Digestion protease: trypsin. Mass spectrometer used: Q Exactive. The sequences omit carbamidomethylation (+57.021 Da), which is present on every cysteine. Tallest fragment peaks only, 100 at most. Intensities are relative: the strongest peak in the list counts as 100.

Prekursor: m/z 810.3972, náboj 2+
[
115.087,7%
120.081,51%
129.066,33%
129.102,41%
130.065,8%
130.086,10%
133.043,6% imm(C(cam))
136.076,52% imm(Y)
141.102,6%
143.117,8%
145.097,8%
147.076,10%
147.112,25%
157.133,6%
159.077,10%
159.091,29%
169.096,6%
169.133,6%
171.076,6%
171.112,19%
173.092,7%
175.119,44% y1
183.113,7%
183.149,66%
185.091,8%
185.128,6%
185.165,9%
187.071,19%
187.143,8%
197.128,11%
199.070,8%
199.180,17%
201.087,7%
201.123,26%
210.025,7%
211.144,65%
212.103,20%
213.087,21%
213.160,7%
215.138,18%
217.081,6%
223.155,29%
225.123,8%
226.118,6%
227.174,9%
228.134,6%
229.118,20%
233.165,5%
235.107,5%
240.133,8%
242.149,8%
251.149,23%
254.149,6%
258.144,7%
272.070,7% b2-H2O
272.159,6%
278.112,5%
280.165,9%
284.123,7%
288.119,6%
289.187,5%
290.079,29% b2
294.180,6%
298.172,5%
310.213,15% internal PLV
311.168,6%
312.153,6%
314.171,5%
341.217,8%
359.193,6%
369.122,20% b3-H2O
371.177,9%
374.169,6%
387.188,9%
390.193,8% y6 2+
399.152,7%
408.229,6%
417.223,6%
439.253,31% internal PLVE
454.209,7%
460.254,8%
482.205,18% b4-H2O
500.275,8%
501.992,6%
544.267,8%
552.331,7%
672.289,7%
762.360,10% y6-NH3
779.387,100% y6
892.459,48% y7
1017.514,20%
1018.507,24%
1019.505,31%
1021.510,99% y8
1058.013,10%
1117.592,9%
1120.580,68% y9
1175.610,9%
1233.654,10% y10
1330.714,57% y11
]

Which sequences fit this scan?
ECPLVELPLCYAR
Confidence: secure

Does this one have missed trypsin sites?
There are none.

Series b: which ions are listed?
b2.

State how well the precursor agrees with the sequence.
The m/z calculates to 810.3996, so the error is -3.0 ppm.